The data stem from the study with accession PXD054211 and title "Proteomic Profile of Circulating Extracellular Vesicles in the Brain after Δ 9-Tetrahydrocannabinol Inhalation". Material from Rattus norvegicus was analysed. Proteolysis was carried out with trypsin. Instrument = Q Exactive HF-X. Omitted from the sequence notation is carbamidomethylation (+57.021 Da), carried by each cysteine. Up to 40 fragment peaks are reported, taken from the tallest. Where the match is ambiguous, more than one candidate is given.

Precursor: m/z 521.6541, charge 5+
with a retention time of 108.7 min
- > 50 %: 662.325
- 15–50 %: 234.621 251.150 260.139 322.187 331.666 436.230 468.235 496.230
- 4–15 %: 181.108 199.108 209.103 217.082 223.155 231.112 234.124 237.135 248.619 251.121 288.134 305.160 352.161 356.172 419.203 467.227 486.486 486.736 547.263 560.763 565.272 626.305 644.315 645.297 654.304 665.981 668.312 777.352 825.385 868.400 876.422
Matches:
  GT(-h2o)FAHLSELHCDKLHVDPENFR 25%
Fragment assignments: y2 = 322.19 | y3 = 436.23 | y4 = 565.27 | y5 = 662.33 | y5++ = 331.67 | y6 = 777.35 | y7 = 876.42 | y16+++ = 665.98 | b3 = 288.13 | b5 = 496.23 | b5++ = 248.62 | b6++ = 305.16 | b8 = 825.39 | y3-NH3 = 419.20 | y4-H2O = 547.26 | y5-H2O = 644.32 | y5-NH3 = 645.30 | a3 = 260.14 | a5 = 468.24 | internal AH-CO = 181.11 | internal AH = 209.10 | internal SE = 217.08 | internal HL-CO = 223.16 | internal T(-h2o)F = 231.11 | internal HV = 237.14 | internal HL = 251.15 | internal HVD = 352.16 | internal FAH = 356.17 | internal HLSE = 467.23